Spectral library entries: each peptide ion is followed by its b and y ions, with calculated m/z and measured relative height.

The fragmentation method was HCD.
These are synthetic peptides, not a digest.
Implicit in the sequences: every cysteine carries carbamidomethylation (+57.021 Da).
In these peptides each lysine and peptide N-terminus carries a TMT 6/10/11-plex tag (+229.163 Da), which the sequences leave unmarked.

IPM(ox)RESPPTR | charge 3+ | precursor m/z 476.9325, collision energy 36
- 343.254 100 (b1)
- 175.119 92 (y1)
- 470.272 80 (y4)
- 557.304 56 (y5)
- 686.347 40 (y6)
- 480.263 36 (b6^2+)
- 373.219 28 (y3)
- 235.640 25 (y4^2+)
- 587.342 15 (b3)
- 421.728 14 (y7^2+)
- 627.839 10 (b9^2+)
- 543.772 8 (y9^2+)
- 372.225 6 (b4^2+)
- 436.747 5 (b5^2+)
- 276.167 3 (y2)
- 279.156 2 (y5^2+)
- 440.307 2 (b2)
- 528.789 2 (b7^2+)
- 577.315 2 (b8^2+)

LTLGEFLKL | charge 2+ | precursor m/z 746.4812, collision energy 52
- 343.254 100 (b1)
- 444.302 70 (b2)
- 743.450 32 (b5)
- 614.407 31 (b4)
- 489.360 24 (y2)
- 557.386 17 (b3)
- 602.444 6 (y3)
- 890.518 5 (b6)
- 749.512 1 (y4)

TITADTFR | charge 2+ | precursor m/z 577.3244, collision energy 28
- 423.235 100 (y3)
- 731.414 57 (b5)
- 175.119 33 (y1)
- 331.218 15 (b1)
- 832.461 10 (b6)
- 444.302 9 (b2)
- 545.350 6 (b3)
- 823.431 6 (y7)
- 979.530 6 (b7)
- 616.387 5 (b4)
- 710.347 5 (y6)
- 322.187 4 (y2)
- 538.262 2 (y4)
- 609.299 2 (y5)

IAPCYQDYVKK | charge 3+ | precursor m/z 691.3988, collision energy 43
- 343.254 100 (b1)
- 414.291 79 (b2)
- 376.276 42 (y1)
- 498.336 27 (y4^2+)
- 733.534 12 (y2)
- 671.375 11 (b4)
- 829.952 9 (y9^2+)
- 1077.524 7 (b7)
- 367.270 5 (y2^2+)
- 416.805 5 (y3^2+)
- 995.665 5 (y4)
- 832.602 4 (y3)
- 1110.692 4 (y5)
- 555.850 3 (y5^2+)
- 701.411 3 (y7^2+)
- 834.438 3 (b5)
- 865.471 3 (y10^2+)
- 511.344 2 (b3)
- 619.879 2 (y6^2+)
- 781.426 2 (y8^2+)
- 1240.587 2 (b8)
- 962.497 1 (b6)
- 1238.751 1 (y6)

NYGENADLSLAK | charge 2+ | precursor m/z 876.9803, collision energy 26
- 760.513 100 (y5)
- 993.448 99 (b7)
- 376.276 67 (y1)
- 344.213 49 (b1)
- 447.313 48 (y2)
- 693.341 40 (b4)
- 507.276 39 (b2)
- 647.429 34 (y4)
- 1246.684 30 (y10)
- 1060.620 29 (y8)
- 1377.685 28 (b11)
- 560.397 25 (y3)
- 1106.532 24 (b8)
- 807.383 21 (b5)
- 875.540 21 (y6)
- 1409.747 21 (y11)
- 1193.564 19 (b9)
- 1306.648 17 (b10)
- 564.298 14 (b3)
- 946.577 14 (y7)
- 1189.663 9 (y9)
- 705.377 3 (y11^2+)

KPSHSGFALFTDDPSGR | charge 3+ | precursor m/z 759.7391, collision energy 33
- 416.225 100 (y4)
- 635.869 25 (b8^2+)
- 600.351 21 (b7^2+)
- 526.816 18 (b6^2+)
- 587.428 13 (b1)
- 175.119 12 (y1)
- 498.306 10 (b5^2+)
- 454.790 9 (b4^2+)
- 531.252 9 (y5)
- 692.411 8 (b9^2+)
- 931.496 6 (b13^2+)
- 294.218 4 (b1^2+)
- 386.260 4 (b3^2+)
- 747.327 4 (y7)
- 894.395 4 (y8)
- 1007.479 4 (y9)
- 1078.516 3 (y10)
- 1282.606 3 (y12)
- 232.140 2 (y2)
- 765.945 2 (b10^2+)
- 771.513 2 (b3)
- 873.983 2 (b12^2+)
- 908.572 2 (b4)
- 995.604 2 (b5)
- 1199.694 2 (b7)
- 1369.638 2 (y13)
- 1690.782 2 (y16)
- 319.172 1 (y3)
- 646.279 1 (y6)
- 1270.731 1 (b8)

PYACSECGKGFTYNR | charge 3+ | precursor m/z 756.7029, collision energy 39
- 175.119 100 (y1)
- 490.286 46 (b2)
- 561.323 43 (b3)
- 666.340 36 (y9^2+)
- 721.354 31 (b4)
- 937.429 26 (b6)
- 1047.495 22 (b14^2+)
- 784.884 19 (b10^2+)
- 889.911 19 (y13^2+)
- 858.418 18 (b11^2+)
- 452.225 14 (y3)
- 808.386 13 (b5)
- 586.325 12 (y8^2+)
- 774.377 12 (y11^2+)
- 289.162 11 (y2)
- 553.273 10 (y4)
- 908.942 10 (b12^2+)
- 1547.747 9 (y11)
- 557.814 8 (y7^2+)
- 971.443 8 (y14^2+)